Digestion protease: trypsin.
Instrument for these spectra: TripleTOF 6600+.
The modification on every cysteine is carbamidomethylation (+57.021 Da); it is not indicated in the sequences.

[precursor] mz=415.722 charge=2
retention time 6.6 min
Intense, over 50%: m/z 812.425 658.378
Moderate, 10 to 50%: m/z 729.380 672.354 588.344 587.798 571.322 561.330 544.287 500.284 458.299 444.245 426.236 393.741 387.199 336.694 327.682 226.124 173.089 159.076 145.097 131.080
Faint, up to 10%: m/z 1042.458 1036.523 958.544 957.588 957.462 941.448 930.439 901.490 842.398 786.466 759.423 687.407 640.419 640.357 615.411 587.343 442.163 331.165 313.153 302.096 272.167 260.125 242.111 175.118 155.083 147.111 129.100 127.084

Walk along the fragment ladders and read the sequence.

The precursor is at m/z 415.722, its charge is 2+, and its neutral mass is 829.429 Da.

Stepping through the y ions from the C-terminus, beginning from water plus a proton (19.018):
y1 175.118: +156.100 = R
y3 387.199: +212.081 = possibly D + P (order not shown)
y4 500.284: +113.085 = L/I
y5 571.322: +71.038 = A
y7 729.380: +158.058 = possibly A + S, or G + T (order not shown)
What is left from the last y ion to MH+: 101.06 = T

b ladder from the N-terminus, baseline proton = 1.007:
b2 159.076: +158.069 = possibly A + S, or G + T (order not shown)
b3 260.125: +101.049 = T
b4 331.165: +71.040 = A
b5 444.245: +113.080 = L/I
From the final b ion to the full peptide (MH+, water subtracted): 368.18 = a gap, not read here

The complement of y 729.380 lies 57.01 from b 159.076: G

Result: TGTAL<212.081>R, incomplete where a mass is shown. Leu and Ile weigh the same, so both are written L.

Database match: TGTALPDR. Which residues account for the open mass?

212.081: PD, 212.080 by calculation
Calculated mass 829.429 Da; observed 829.429 Da.

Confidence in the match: 0.99
Peak annotations: 571.322 = y5, 387.199 = y3, 500.284 = y4, 159.076 = b2, 729.380 = y7, 444.245 = b5, 131.080 = a2, 327.682 = y6-H2O(2+), 426.236 = b5-H2O, 175.118 = y1, 242.111 = b3-H2O, 313.153 = b4-H2O, 260.125 = b3, 331.165 = b4